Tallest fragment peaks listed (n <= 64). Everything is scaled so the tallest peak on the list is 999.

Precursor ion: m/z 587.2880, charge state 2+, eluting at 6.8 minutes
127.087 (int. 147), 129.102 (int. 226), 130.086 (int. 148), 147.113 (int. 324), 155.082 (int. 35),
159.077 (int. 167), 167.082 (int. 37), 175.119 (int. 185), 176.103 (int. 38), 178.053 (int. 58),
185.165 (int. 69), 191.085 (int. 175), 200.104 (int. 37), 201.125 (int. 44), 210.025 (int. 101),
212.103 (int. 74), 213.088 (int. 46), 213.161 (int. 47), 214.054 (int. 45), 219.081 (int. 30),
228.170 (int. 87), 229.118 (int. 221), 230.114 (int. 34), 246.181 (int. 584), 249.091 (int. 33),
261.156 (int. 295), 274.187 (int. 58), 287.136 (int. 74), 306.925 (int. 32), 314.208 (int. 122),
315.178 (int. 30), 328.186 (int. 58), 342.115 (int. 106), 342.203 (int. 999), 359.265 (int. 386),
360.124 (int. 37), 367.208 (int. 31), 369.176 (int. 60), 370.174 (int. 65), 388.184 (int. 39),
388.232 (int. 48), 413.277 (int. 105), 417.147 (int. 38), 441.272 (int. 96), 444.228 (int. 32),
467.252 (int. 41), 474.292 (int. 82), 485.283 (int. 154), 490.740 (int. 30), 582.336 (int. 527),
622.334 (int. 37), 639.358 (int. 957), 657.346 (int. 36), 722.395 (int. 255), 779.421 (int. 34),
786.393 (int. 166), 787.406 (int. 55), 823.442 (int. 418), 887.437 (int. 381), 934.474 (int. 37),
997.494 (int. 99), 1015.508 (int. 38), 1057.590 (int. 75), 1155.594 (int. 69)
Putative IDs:
1. SAQTM[+15.9949]GPPNVR | near certain, 99%
Mods: oxidation on M5; Molecular formula: C47H80N16O17S; Theoretical neutral mass: 1172.5608 Da; Explained intensity: 40%; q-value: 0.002; Protein's organism: Candidatus Methylomirabilis; Observed mass: 1172.561 Da
Peaks accounted for: y6 639.36, y5 582.34, y8-CH4SO 823.44, y8 887.44, y7-CH4SO 722.40, y1 175.12, b2 159.08, y7 786.39, y4 485.28, y9-H2O 997.49, b3 287.14, b4-H2O 370.17, y2 274.19, y3 388.23, b4 388.18, y9 1015.51, y6-NH3 622.33, y8++ 444.23

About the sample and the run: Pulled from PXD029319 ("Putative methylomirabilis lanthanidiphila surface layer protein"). Origin (species): Candidatus Methylomirabilis lanthanidiphila. Sample conditions: material: enriched S-layer patches from bioreactor enrichment culture; medium: nitrite mineral medium with methane; extract: S-layer enrichment (SDS boiling, ultracentrifugation). Digestion was done with trypsin. Tandem mass spectra were obtained on Q Exactive.